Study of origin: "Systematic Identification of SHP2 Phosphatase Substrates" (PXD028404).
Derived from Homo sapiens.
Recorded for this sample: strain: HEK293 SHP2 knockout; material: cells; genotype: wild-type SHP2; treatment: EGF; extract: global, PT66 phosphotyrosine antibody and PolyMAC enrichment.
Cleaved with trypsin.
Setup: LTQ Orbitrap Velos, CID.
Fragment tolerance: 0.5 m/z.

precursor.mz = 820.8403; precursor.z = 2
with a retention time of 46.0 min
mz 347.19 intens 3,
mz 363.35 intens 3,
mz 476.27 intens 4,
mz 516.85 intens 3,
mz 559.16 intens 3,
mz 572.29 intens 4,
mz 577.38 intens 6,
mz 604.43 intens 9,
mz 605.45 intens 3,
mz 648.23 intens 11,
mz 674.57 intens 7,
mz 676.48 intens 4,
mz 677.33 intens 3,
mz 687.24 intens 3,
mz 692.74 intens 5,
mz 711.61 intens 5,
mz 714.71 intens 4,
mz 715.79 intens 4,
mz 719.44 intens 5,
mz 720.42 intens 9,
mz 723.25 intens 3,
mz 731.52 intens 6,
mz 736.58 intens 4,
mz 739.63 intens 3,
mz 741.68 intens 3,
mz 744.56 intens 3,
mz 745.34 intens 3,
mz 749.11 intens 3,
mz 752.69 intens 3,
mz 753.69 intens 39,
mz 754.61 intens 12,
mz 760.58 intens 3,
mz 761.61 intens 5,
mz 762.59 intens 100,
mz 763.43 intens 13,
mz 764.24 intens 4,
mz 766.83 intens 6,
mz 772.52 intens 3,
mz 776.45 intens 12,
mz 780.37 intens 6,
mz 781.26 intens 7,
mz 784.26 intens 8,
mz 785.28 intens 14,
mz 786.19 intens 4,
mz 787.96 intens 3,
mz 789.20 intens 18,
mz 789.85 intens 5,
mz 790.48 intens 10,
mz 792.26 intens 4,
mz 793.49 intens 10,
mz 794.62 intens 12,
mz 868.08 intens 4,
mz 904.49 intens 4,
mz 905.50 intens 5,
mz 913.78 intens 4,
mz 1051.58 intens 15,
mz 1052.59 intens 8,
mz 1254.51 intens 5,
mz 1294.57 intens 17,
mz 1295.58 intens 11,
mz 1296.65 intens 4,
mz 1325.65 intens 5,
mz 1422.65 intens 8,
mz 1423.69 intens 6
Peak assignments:
y3 +QTV: 347.19
b3 +[-17.0265]-QNH: 363.35
b4 +L: 476.27
b5 +Q: 604.43
b7 +AD: 790.48
b8 +N: 904.49
b9 +F: 1051.58
b10 +Y[+79.9663]: 1294.57
b11 +Q: 1422.65
b12^2 +T: 762.59
y4-18: 572.29
y5-18: 719.44
y5-17: 720.42
b7-18: 772.52
b12-18^2: 753.69
b5 isotope: 605.45
b9 isotope: 1052.59
b10 isotope: 1295.58
b11 isotope: 1423.69
Top hit: [-17.0265]-QNHLQADNFY[+79.9663]QTV
Certainty: 0.99
Elemental formula: C69H98N19O26P | Monoisotopic mass: 1639.6668 Da | Share of listed intensity explained: 50% | Protein match: Cysteine-rich motor neuron 1 protein (CRIM1, Q9NZV1) | Residues: 1024-1036 | Organism: Homo sapiens | Measured neutral mass: 1639.666 Da | Residues the ladder does not order: Q1-H3, A6-D7